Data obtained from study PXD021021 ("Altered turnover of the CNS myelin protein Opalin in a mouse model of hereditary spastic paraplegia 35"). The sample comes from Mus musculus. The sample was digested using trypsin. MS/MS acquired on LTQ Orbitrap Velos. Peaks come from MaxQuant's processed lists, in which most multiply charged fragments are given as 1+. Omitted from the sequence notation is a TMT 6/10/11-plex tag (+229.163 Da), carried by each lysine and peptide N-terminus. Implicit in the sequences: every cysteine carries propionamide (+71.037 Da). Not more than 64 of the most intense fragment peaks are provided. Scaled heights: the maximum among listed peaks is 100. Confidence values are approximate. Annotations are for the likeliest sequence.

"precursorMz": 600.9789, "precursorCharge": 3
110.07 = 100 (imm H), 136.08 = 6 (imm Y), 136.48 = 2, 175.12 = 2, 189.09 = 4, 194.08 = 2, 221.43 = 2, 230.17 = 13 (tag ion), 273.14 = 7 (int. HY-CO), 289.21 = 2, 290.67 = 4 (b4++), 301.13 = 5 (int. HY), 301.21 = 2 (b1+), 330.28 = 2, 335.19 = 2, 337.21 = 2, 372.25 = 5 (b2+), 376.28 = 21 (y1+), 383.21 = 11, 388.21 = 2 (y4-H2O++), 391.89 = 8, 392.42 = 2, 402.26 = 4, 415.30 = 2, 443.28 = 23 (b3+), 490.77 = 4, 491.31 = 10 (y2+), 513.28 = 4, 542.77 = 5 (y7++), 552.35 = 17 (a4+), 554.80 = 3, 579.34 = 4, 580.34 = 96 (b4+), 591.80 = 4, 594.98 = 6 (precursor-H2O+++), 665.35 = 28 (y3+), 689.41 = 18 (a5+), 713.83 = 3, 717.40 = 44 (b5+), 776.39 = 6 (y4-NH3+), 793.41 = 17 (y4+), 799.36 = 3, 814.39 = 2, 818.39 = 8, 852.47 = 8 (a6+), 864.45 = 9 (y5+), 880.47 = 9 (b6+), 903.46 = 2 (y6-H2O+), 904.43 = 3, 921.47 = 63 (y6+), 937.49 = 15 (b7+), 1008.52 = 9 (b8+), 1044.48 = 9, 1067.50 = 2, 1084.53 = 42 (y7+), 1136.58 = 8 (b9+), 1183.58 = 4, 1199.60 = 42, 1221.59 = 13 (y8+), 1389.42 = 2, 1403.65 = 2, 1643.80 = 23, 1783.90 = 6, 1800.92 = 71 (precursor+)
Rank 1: AAAHHYGAQCDK
Assignment confidence: 0.99
Lower-ranked matches: -
Modified residues: only the fixed ones
Elemental formula: C72[13C]8H123N21[15N]2O22S
Theoretical neutral mass: 1799.9143 Da
Error: +0.3 ppm
Cleavages seen: 11 of 11
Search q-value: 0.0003
Measured neutral mass: 1799.915 Da
Residues the ladder does not order: none